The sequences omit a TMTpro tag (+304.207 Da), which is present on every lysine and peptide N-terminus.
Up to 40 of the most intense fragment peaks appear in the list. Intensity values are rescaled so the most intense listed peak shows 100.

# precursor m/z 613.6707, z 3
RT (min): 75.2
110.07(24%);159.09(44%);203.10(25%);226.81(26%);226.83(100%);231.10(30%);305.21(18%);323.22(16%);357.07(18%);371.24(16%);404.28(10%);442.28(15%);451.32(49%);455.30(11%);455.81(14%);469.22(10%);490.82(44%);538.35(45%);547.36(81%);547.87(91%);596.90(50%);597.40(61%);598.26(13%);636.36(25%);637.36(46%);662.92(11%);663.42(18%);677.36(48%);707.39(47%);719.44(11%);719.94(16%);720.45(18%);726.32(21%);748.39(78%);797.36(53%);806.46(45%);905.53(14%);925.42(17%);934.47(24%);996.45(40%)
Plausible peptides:
1. AWDAWVVAGHAPVR, firm
Formula: C80[13C]7H128N22[15N]2O20 | Monoisotopic mass: 1837.9912 Da | Bonds covered: 8 of 13 | Precursor neutral mass: 1837.990 Da | Order not shown by the fragments: A1-D3, G9-H10, P12-R14
Explained peaks:
110.07(24%) imm H;159.09(44%) imm W;203.10(25%) n/a;226.81(26%) n/a;226.83(100%) n/a;231.10(30%) n/a;305.21(18%) tag ion;323.22(16%) n/a;357.07(18%) n/a;371.24(16%) y3;404.28(10%) n/a;442.28(15%) y4;451.32(49%) n/a;455.30(11%) n/a;455.81(14%) n/a;469.22(10%) n/a;490.82(44%) n/a;538.35(45%) n/a;547.36(81%) n/a;547.87(91%) n/a;596.90(50%) n/a;597.40(61%) n/a;598.26(13%) n/a;636.36(25%) y6;637.36(46%) n/a;662.92(11%) n/a;663.42(18%) n/a;677.36(48%) b3;707.39(47%) y7;719.44(11%) n/a;719.94(16%) n/a;720.45(18%) n/a;726.32(21%) n/a;748.39(78%) b4;797.36(53%) n/a;806.46(45%) y8;905.53(14%) y9;925.42(17%) n/a;934.47(24%) b5;996.45(40%) n/a

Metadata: Proteolytic enzyme: trypsin. The mass spectrometer used for acquisition was Orbitrap Fusion Lumos.